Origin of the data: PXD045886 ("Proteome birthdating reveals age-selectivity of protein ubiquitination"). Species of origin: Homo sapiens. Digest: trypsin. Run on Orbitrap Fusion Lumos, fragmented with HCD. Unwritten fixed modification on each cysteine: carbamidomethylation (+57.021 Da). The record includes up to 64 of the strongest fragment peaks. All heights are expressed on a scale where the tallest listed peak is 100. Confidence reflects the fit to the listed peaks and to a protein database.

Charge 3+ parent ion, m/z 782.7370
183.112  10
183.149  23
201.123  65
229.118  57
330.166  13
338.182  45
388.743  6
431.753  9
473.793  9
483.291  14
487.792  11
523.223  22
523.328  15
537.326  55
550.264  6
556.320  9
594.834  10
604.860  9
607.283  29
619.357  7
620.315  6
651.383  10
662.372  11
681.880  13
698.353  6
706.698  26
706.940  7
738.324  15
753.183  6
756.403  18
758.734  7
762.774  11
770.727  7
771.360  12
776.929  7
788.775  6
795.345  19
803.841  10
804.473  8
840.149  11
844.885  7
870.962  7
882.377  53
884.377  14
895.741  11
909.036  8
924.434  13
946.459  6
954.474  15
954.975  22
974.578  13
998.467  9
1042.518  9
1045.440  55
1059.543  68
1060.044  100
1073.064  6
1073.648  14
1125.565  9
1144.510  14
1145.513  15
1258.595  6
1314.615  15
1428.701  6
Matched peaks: [(201.123, "a2"), (229.118, "b2"), (338.182, "y2"), (523.223, "y9^2"), (550.264, "y4"), (607.283, "y5"), (651.383, "b11^2"), (706.698, "y18^3"), (738.324, "y6"), (795.345, "y7"), (804.473, "int PITK[+114.0429]HI"), (882.377, "y8"), (954.474, "y16^2"), (954.975, "y16^2+i"), (1045.440, "y9"), (1059.543, "y18^2"), (1060.044, "y18^2+i"), (1144.510, "y10"), (1145.513, "y10+i"), (1314.615, "y12")]
Proposed sequence: VEPITK[+114.0429]HIGLVYSGMGPDYR
Reliability: 0.99
PTMs: a diglycine remnant of ubiquitin on K6 | Molecular formula: C105H164N28O31S | Share of listed intensity explained: 58% | Cleavages seen: 11 of 19 | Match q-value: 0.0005 | Taxon: Homo sapiens | Observed mass: 2345.189 Da | Order not shown by the fragments: V1-E2, P3-I4, T5-I8, G9-L10, P17-D18, Y19-R20